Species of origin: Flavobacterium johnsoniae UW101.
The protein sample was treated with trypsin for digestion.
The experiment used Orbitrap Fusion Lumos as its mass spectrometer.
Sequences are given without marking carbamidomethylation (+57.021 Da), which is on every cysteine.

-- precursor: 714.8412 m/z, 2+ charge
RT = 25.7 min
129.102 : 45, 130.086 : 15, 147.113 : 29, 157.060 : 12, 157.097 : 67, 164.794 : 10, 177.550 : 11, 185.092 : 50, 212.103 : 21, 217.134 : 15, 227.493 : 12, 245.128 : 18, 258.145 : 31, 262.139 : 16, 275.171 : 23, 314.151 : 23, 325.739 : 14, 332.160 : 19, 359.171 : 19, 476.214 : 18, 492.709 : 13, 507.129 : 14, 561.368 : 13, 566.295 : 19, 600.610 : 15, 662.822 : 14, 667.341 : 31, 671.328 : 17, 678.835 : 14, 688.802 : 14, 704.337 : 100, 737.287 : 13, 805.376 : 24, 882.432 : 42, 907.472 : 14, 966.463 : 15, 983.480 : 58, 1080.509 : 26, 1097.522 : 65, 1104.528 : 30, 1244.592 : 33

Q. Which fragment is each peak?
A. 129.102 = y1-H2O, 130.086 = y1-NH3, 147.113 = y1, 157.097 = a2, 185.092 = b2, 217.134 = int. PF-CO, 245.128 = int. PF, 258.145 = y2-NH3, 275.171 = y2, 314.151 = b3-H2O, 332.160 = b3, 359.171 = int. PFN, 566.295 = y5, 667.341 = y6, 671.328 = y12++, 882.432 = y8, 983.480 = y9, 1097.522 = y10, 1244.592 = y11

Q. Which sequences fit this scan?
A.
- SPFNTSQTSGFQK [almost certain]

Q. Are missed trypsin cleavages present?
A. No missed cleavages.

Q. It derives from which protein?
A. Putative tail fiber protein gp53-like C-terminal domain-containing protein (Fjoh_2057, A5FI81), residues 296 to 308.

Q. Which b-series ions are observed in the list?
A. b2 and b3.

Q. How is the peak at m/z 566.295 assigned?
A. The ion observed at m/z 566.295 is y5. It represents the last 5 residues (SGFQK), charge 1+.